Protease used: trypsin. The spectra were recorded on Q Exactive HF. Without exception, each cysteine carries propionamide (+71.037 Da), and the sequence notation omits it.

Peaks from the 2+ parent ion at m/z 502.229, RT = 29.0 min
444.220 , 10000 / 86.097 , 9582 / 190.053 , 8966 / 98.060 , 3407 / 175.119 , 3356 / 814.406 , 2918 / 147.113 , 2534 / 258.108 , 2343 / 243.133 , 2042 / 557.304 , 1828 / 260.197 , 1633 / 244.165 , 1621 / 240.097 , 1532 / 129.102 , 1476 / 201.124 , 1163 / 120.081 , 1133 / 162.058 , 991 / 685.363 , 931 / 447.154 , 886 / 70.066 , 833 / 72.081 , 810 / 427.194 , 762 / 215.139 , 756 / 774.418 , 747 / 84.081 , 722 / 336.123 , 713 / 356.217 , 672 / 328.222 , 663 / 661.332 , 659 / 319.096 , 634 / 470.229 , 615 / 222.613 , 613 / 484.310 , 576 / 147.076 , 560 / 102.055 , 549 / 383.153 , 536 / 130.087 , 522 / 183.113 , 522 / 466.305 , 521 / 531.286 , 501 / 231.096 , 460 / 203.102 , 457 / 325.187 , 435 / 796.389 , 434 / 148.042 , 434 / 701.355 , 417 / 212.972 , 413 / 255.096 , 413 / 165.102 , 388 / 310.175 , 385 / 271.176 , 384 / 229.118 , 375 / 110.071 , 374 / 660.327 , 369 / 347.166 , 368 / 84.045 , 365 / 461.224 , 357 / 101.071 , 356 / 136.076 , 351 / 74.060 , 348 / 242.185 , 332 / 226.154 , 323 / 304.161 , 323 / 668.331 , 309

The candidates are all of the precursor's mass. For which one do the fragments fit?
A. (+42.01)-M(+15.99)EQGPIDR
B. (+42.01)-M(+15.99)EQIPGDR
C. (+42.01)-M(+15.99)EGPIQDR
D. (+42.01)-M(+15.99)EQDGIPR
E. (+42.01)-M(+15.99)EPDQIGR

Result: B, (+42.01)-M(+15.99)EQIPGDR. b and y ions matched: 7 for A, 10 for B, 6 for C, 7 for D and 5 for E.

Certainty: 99%
Marked peaks: immonium P (70.066), immonium E-18 (84.045), immonium L/I (86.097), immonium Q (101.071), immonium E (102.055), a1 (162.058), y1 (175.119), b1 (190.053), y4^2 (222.613), internal EQ-18 (240.097), b2-64 (255.096), internal EQ (258.108), b2 (319.096), y3 (347.166), b3-64 (383.153), y4-17 (427.194), y4 (444.220), b3 (447.154), precursor-64^2 (470.229), y5 (557.304), y6-17 (668.331), y6 (685.363), y7-18 (796.389), y7 (814.406)